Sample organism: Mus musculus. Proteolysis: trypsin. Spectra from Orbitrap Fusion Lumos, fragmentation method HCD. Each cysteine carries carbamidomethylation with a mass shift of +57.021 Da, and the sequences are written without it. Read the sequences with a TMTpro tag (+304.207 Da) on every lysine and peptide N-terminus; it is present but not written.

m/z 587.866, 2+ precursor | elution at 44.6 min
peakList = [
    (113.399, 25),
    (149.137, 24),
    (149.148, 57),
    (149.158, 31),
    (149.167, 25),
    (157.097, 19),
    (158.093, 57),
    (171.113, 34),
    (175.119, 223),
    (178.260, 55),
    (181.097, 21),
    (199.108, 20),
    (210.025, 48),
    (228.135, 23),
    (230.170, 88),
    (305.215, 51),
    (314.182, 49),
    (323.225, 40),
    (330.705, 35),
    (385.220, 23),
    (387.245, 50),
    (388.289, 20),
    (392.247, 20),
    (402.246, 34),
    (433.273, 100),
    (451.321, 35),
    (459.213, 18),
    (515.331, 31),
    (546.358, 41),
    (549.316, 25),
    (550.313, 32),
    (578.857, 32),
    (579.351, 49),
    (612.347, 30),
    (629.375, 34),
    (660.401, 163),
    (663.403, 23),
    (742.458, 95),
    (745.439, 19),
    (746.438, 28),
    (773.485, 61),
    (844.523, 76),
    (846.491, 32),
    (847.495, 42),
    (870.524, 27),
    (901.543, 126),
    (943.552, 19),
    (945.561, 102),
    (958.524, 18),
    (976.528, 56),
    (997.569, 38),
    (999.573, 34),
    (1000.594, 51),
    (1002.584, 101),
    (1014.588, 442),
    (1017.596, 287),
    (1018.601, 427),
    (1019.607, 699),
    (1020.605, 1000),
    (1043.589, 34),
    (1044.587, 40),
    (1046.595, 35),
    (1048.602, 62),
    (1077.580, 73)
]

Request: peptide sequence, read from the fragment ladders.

A precursor at m/z 587.866 with charge 2+ means a neutral mass of 1173.717 Da.

y series, reading in from the C-terminus, initial value water plus a proton (19.018):
y1 175.119: +156.101 = R
y? 402.246: +227.127 = maybe A + R, or L/I + N, or Q + V; order not shown
y? 515.331: +113.085 = L/I
y? 629.375: +114.044 = N
y? 742.458: +113.083 = L/I
Intact peptide (MH+) less the final y ion: 432.27 = Q with the terminal +304.21

b ladder, read from the N-terminal end, beginning with a proton (1.007):
b1 433.273: +432.266 = Q with the terminal +304.21
b2 546.358: +113.085 = L/I
b3 660.401: +114.043 = N
b4 773.485: +113.084 = L/I
b5 844.523: +71.038 = A
b6 901.543: +57.020 = G
Whole peptide (MH+, less water) minus the last b ion: 255.17 = maybe R + V; order not shown

Joining the ladders at b 901.543 and y 175.119: 99.07 = V

Spectrum assigned to QLNLAGVR (calc. 1173.715 Da). These steps cannot tell L from I.

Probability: 99%
Fragment assignments:
mz,ion
158.09,y1-NH3
175.12,y1
228.14,internal AGV
305.22,whole tag
314.18,y3-NH3
385.22,y4-NH3
402.25,y4
433.27,b1
515.33,y5
546.36,b2
578.86,p-H2O(2+)
579.35,p-NH3(2+)
612.35,y6-NH3
629.38,y6
660.40,b3
742.46,y7
773.49,b4
844.52,b5
901.54,b6